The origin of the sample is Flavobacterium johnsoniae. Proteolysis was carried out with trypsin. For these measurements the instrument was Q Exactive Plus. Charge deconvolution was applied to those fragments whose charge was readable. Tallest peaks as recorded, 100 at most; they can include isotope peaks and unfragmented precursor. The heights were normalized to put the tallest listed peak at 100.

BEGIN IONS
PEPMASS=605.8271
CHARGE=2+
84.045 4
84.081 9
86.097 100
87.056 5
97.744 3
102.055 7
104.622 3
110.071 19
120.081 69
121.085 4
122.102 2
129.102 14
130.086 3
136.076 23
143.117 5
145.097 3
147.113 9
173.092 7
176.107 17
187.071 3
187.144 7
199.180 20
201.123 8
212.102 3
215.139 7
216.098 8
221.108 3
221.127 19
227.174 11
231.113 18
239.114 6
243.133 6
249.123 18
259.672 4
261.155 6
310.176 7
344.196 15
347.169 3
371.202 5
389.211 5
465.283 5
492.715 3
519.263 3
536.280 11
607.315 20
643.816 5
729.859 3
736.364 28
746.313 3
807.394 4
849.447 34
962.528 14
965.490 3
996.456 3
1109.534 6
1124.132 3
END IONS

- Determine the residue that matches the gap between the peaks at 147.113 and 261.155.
  Gap: 114.042 | Match: asparagine (N) | Residue mass: 114.043

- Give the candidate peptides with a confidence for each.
  FTILEAFQNK
Probability: 0.99

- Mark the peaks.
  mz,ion
84.05,E-H2O immonium
84.08,K-NH3 immonium
86.10,L/I immonium
87.06,N immonium
102.06,E immonium
120.08,F immonium
121.09,F immonium M+1
129.10,y1-H2O
130.09,y1-NH3
147.11,y1
187.14,internal TI-CO
199.18,internal IL-CO
215.14,internal TI
221.13,a2
227.17,internal IL
231.11,b2-H2O
243.13,internal LE
249.12,b2
261.16,y2
344.20,b3-H2O
347.17,internal AFQ
371.20,y3-H2O
389.21,y3
519.26,y4-NH3
536.28,y4
736.36,y6
849.45,y7
962.53,y8

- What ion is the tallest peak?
  m/z 86.097: L/I immonium, the immonium ion of leucine or isoleucine.